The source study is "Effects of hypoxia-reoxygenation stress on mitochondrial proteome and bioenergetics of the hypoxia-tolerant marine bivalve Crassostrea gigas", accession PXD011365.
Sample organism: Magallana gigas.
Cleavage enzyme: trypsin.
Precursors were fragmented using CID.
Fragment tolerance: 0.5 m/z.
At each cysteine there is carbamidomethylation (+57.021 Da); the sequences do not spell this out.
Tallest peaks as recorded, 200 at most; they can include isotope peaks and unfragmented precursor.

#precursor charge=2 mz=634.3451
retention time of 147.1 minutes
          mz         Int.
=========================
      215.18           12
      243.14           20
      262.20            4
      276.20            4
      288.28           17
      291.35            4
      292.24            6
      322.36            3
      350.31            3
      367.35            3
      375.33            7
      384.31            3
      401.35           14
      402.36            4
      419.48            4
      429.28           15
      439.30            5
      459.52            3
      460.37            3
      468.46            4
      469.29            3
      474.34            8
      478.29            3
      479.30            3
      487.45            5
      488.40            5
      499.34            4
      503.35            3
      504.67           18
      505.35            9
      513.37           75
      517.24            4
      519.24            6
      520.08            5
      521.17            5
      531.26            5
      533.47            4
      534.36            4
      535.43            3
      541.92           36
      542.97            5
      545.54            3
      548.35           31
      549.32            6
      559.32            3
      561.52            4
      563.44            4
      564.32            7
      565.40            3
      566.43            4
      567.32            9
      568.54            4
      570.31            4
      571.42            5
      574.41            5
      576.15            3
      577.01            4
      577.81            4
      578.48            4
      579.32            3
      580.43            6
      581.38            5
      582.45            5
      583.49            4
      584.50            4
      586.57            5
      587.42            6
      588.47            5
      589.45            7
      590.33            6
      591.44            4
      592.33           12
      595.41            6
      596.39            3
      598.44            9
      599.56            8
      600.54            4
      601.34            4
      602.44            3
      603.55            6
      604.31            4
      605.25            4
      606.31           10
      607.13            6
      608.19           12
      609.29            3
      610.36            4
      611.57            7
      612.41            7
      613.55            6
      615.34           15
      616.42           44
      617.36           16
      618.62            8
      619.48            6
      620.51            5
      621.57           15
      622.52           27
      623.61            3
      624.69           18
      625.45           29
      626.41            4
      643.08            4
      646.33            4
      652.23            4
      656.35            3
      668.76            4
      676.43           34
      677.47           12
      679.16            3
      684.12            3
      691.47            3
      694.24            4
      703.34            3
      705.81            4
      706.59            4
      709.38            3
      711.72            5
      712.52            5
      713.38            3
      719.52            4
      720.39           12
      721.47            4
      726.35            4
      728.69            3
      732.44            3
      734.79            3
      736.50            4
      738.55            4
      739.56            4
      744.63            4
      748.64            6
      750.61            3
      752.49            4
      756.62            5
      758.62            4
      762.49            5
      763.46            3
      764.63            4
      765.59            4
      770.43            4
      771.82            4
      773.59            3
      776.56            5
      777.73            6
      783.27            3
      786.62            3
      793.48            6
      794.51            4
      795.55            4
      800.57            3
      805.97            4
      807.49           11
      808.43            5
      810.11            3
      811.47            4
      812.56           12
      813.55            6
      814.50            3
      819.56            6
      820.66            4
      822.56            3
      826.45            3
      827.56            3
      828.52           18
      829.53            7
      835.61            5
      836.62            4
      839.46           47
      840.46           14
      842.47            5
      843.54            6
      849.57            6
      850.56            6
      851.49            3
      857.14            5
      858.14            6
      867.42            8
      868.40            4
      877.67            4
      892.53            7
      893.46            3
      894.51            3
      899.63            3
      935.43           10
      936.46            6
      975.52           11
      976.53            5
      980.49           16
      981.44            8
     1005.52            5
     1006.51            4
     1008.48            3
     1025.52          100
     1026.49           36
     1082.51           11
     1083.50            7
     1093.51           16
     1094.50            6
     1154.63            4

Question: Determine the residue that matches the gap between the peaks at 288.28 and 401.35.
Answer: The gap comes to 113.07. The residue that fits is leucine or isoleucine (L/I), residue mass 113.08.

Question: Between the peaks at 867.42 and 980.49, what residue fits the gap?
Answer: The two peaks differ by 113.07; this matches leucine or isoleucine (L/I), residue mass 113.08.

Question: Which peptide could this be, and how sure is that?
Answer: LEWYQFLIR
Conf.: near certain

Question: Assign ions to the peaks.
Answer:
215.18 a2
243.14 b2
288.28 y2
401.35 y3
402.36 y3 isotope
429.28 b3
513.37 y7++
548.35 y4
549.32 y4 isotope
592.33 b4
625.45 p-H2O++
676.43 y5
677.47 y5 isotope
703.34 b5-NH3
720.39 b5
721.47 b5 isotope
839.46 y6
840.46 y6 isotope
867.42 b6
868.40 b6 isotope
980.49 b7
981.44 b7 isotope
1025.52 y7
1026.49 y7 isotope
1093.51 b8
1094.50 b8 isotope
1154.63 y8

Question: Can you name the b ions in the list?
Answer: b2, b3, b4, b5, b6, b7 and b8.

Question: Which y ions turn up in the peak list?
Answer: y2, y3, y4, y5, y6, y7 and y8.